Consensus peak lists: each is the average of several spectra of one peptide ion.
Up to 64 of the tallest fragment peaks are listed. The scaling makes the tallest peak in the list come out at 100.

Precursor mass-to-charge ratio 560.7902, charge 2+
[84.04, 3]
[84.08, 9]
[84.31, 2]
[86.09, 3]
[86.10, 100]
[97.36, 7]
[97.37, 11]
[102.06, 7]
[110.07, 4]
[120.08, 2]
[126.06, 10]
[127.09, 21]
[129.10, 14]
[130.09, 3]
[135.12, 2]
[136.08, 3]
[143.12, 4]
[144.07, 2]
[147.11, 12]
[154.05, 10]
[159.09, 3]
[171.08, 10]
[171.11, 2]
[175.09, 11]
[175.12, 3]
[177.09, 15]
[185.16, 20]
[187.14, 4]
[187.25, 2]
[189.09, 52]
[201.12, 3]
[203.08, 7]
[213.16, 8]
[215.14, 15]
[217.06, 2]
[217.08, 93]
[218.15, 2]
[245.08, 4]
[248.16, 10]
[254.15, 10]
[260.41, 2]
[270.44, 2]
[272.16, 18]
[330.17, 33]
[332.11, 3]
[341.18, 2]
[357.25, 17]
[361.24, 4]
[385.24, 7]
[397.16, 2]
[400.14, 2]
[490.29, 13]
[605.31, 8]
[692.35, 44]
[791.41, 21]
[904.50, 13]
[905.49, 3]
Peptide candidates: {"SELVSN[Deamidated]ELTK": 0.99}
Modifications: deamidation on N6
Calculated mass: 1119.5659 Da
From protein: Protein translocase subunit SecA (secA, P10408)
Order not shown by the fragments: S1-E2
Assignments:
m/z 86.10: immonium L/I
m/z 217.08: b2
m/z 189.09: a2
m/z 692.35: y6
m/z 330.17: b3
m/z 791.41: y7
m/z 185.16: int LV-28
m/z 215.14: int LT
m/z 129.10: y1-18
m/z 904.50: y8
m/z 490.29: y4
m/z 147.11: y1
m/z 248.16: y2
m/z 84.08: immonium K-17
m/z 605.31: y5
m/z 213.16: int LV
m/z 102.06: immonium E
m/z 361.24: y3
m/z 245.08: int N[Deamidated]E
m/z 187.14: int LT-28
m/z 905.49: y8 iso1
m/z 84.04: immonium E-18
m/z 130.09: y1-17
m/z 332.11: int SN[Deamidated]E

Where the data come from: The sample originates from Escherichia coli. Fragmentation | HCD.